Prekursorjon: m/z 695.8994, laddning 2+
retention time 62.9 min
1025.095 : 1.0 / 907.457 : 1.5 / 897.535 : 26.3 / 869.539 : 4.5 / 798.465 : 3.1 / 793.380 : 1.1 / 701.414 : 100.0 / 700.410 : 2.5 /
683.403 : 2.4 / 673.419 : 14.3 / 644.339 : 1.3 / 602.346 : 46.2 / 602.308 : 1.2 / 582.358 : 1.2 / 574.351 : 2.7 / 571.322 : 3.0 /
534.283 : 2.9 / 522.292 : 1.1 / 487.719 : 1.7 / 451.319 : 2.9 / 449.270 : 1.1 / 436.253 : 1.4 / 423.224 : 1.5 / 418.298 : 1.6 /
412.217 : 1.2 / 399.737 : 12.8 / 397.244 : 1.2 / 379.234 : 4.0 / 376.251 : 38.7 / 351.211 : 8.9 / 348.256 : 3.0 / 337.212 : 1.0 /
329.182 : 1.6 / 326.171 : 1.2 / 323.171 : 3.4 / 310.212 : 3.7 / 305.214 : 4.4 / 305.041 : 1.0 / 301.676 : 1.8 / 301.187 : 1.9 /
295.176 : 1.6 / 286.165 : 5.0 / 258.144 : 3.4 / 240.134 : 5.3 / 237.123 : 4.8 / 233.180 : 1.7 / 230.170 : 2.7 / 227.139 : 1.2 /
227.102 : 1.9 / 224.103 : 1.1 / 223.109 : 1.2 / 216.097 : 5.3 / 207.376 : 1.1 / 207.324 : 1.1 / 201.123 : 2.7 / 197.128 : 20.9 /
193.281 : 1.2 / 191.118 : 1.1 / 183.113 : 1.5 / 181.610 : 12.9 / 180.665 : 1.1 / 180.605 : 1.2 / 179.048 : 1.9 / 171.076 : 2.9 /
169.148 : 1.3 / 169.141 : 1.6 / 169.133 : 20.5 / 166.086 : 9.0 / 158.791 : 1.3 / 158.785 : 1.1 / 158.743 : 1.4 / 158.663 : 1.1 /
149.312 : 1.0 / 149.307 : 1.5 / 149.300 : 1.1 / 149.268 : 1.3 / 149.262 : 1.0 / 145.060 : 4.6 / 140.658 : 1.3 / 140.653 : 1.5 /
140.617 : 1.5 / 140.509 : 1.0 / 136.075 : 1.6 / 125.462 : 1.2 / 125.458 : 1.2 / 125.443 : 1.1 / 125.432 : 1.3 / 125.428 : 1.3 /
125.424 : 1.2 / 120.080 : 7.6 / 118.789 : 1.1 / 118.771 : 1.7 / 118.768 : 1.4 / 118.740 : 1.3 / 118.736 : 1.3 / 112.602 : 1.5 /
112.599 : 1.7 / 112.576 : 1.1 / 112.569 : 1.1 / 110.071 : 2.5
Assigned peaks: [(166.086, "y1 +F"), (237.123, "y2 +A"), (376.251, "b1 +(tmtpro)-A"), (602.346, "b3 +PE"), (701.414, "b4 +V"), (798.465, "b5 +P"), (897.535, "b6 +V"), (683.403, "b4-H2O"), (348.256, "a1"), (574.351, "a3"), (673.419, "a4"), (869.539, "a6"), (145.060, "int(SG)"), (169.133, "int(VP-CO)"), (183.113, "int(IS-H2O)"), (197.128, "int(VP)"), (201.123, "int(IS)"), (216.097, "int(SGA)"), (227.102, "int(PE)"), (240.134, "int(ISG-H2O)"), (258.144, "int(ISG)"), (310.212, "int(PVI)"), (326.171, "int(PEV)"), (329.182, "int(ISGA)"), (397.244, "int(PVIS)"), (423.224, "int(PEVP)"), (522.292, "int(PEVPV)"), (120.080, "immonium F"), (305.214, "cleaved tag")]
Potential peptides: {"(tmtpro)-APEVPVISGAF": 0.99}
Formula: C59[13C]7H104N12[15N]2O18 | Share of listed intensity explained: 71% | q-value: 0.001 | From protein: Large ribosomal subunit protein mL39 (MRPL39, Q9NYK5) | Termini: one end was not made by the enzyme

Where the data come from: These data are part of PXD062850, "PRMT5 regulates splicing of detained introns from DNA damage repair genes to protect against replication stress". Sample species: Homo sapiens. Recorded for this sample: material: Merkel cell carcinoma cells. The enzyme used for digestion was trypsin. Fragmentation was carried out by HCD, with Orbitrap Eclipse as the instrument.